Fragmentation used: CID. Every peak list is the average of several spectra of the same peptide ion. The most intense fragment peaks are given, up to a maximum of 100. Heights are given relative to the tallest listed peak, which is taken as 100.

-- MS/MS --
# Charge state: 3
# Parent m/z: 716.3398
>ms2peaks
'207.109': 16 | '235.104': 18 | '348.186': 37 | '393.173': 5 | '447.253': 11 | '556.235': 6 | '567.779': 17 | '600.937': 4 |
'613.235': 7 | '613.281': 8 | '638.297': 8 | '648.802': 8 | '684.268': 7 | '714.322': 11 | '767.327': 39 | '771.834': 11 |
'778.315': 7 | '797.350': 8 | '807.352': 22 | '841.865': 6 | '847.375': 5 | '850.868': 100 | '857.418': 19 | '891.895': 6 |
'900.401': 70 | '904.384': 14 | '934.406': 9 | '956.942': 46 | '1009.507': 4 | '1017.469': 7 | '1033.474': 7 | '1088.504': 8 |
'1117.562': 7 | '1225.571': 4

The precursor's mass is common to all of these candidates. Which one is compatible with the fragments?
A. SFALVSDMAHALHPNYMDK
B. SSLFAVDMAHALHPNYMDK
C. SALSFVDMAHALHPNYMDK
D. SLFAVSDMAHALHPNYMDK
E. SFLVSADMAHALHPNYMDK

Answer: E
b and y ions matched: 13 for A, 11 for B, 11 for C, 13 for D and 18 for E.

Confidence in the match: 0.99
Marked peaks: y3+ (393.173), y4+ (556.235), y6+ (767.327), y7+ (904.384), y8+ (1017.469), y9+ (1088.504), y10+ (1225.571), y10++ (613.281), y11++ (648.802), y12++ (714.322), y13++ (771.834), y14++ (807.352), y15++ (850.868), y16++ (900.401), y17++ (956.942), y17+++ (638.297), b2+ (235.104), b3+ (348.186), b4+ (447.253), y15-H2O++ (841.865), y16-NH3++ (891.895), a2+ (207.109)